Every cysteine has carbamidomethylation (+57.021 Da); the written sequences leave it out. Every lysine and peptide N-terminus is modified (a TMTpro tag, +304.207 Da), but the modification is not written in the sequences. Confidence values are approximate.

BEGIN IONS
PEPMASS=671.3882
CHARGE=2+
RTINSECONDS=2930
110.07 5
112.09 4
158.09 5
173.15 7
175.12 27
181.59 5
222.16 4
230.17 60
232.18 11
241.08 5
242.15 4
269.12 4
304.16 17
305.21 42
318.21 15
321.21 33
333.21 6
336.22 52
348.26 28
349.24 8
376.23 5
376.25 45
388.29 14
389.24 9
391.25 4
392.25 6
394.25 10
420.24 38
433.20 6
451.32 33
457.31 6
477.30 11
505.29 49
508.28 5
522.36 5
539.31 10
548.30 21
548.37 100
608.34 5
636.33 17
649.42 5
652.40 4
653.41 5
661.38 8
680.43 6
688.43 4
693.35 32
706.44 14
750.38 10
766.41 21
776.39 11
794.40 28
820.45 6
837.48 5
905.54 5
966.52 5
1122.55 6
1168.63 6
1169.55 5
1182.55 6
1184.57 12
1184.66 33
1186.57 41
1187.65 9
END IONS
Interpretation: AEMGTPK, firm
Modified residues: only the fixed ones; Elemental formula: C46[13C]14H102N10[15N]4O17S; Share of listed intensity explained: 45%; Source protein: Exosome complex exonuclease RRP42 (Exosc7, Q9D0M0); Position in protein: 64-70; Taxon: Mus musculus; Order not shown by the fragments: none
Identified fragments:
y1 +K	451.32
y2 +P	548.37
y3 +T	649.42
y4 +G	706.44
y5 +M	837.48
y6 +E	966.52
b1 +A	376.25
b2 +E	505.29
b3 +M	636.33
b4 +G	693.35
b5 +T	794.40
y4-H2O	688.43
y5-NH3	820.45
b5-H2O	776.39
a1	348.26
a2	477.30
a3	608.34
a5	766.41
intact tag	305.21

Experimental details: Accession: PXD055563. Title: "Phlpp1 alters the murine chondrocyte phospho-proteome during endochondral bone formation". The sample analysed here came from Mus musculus. The sample: material: chondrocytes; extract: total protein (unenriched); fraction: 04. Digestion of the proteins employed trypsin. Data were collected on Orbitrap Fusion Lumos.